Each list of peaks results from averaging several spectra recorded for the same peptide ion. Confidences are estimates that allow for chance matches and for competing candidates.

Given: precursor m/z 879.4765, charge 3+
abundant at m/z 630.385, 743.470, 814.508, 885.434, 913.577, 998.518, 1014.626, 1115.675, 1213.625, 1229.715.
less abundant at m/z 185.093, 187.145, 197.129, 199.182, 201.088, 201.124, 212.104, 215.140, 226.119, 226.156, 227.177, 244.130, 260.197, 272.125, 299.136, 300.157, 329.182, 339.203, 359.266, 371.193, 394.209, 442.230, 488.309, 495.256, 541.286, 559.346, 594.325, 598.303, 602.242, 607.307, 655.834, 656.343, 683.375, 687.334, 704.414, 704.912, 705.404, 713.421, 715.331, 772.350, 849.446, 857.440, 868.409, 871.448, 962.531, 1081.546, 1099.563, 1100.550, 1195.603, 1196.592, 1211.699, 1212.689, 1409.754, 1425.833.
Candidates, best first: {"C[+39.9949]PKAC[+57.0215]IGIITNPVNTTVAIAAEVLK": 0.99}
Modified residues: cyclised carbamidomethylation on C1 and carbamidomethylation on C5; Matched intensity: 56%; Protein: Malate dehydrogenase (mdh, P61889); Protein positions: 109-133; Organism: Escherichia coli; Order taken from the database: C1-N11, P12-V13, L24-K25
Interpreted peaks: {"y2": 260.197, "y3": 359.266, "y4": 488.309, "y5": 559.346, "y6": 630.385, "y7": 743.470, "y8": 814.508, "y9": 913.577, "y10": 1014.626, "y11": 1115.675, "y12": 1229.715, "y14": 1425.833, "y14 2+": 713.421, "y12-H2O": 1211.699, "y12-NH3": 1212.689, "y14-H2O 2+": 704.414, "y14-NH3 2+": 704.912, "internal-IT-CO": 187.145, "internal-PV": 197.129, "internal-II-CO": 199.182, "internal-AE": 201.088, "internal-TV": 201.124, "internal-NP": 212.104, "internal-IT": 215.140, "internal-PK": 226.156, "internal-II": 227.177, "internal-AAE": 272.125, "internal-AEV": 300.157, "internal-ITN": 329.182, "internal-AAEV": 371.193, "y14-NH3 2+ M+1": 705.404}

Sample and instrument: This sample is of Escherichia coli origin. Fragmentation was carried out by HCD.